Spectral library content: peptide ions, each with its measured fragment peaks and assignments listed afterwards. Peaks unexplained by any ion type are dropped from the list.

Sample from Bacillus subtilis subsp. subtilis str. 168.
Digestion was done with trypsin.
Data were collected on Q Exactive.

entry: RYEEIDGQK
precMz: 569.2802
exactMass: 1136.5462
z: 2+
peaks:
  101.071: 0.130  # Q immonium
  129.102: 1.000  # y1-18
  130.086: 0.429  # y1-17
  147.113: 0.414  # y1
  315.164: 0.074  # y3-17
  332.192: 0.227  # y3
  560.767: 0.070  # prec-17^2
  578.255: 0.080  # b4
  691.347: 0.107  # b5
  806.365: 0.424  # b6
  863.389: 0.122  # b7
  963.457: 0.077  # y8-18
  991.453: 0.077  # b8
Posterior probability: 99%

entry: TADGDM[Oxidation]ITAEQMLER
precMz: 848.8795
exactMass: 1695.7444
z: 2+
peaks:
  145.097: 0.186  # a2
  173.092: 0.214  # b2
  175.119: 0.281  # y1
  304.163: 0.114  # y2
  320.092: 0.060  # GDM[Oxidation] internal
  435.117: 0.067  # DGDM[Oxidation] internal
  589.194: 0.062  # b6-18
  676.353: 0.076  # y5
  805.390: 0.124  # y6
  876.430: 0.239  # y7
  977.474: 1.000  # y8
  1090.560: 0.222  # y9
Posterior probability: 99%